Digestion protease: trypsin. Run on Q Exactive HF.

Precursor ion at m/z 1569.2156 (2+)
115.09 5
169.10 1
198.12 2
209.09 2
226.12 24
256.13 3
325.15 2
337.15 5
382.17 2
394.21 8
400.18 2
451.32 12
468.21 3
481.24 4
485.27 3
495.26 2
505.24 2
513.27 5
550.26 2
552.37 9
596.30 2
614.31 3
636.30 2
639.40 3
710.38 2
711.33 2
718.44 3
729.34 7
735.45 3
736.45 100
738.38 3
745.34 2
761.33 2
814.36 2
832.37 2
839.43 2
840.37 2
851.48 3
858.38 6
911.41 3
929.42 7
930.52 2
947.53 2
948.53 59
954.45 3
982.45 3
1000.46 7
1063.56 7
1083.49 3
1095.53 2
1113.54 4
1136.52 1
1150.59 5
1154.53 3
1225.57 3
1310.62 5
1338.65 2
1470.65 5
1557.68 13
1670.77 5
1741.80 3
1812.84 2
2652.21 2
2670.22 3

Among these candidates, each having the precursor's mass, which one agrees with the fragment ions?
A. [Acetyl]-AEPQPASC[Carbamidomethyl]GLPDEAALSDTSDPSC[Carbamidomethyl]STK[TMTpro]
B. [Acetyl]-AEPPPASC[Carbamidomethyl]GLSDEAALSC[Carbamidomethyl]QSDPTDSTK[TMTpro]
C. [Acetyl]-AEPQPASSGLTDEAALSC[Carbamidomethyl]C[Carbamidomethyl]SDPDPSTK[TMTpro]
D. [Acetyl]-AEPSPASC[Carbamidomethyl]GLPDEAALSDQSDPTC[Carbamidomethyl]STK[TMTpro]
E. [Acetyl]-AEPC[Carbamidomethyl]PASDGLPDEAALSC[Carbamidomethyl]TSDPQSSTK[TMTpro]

Selected: C, [Acetyl]-AEPQPASSGLTDEAALSC[Carbamidomethyl]C[Carbamidomethyl]SDPDPSTK[TMTpro].

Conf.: 99%
Assigned peaks: 169.10: int. PA, 198.12: int. PQ-CO, 226.12: int. PQ, 256.13: int. PAS, 394.21: int. PQPA, 400.18: int. PASSG, 451.32: y1, 468.21: b4, 481.24: int. PQPAS, 513.27: int. PASSGL, 552.37: y2, 636.30: b6, 639.40: y3, 718.44: y4-H2O, 736.45: y4, 851.48: y5, 930.52: y6-H2O, 948.53: y6, 1063.56: y7, 1150.59: y8, 1310.62: y9, 1470.65: y10, 1557.68: y11, 1670.77: y12, 1741.80: y13, 1812.84: y14, 2652.21: y23-H2O, 2670.22: y23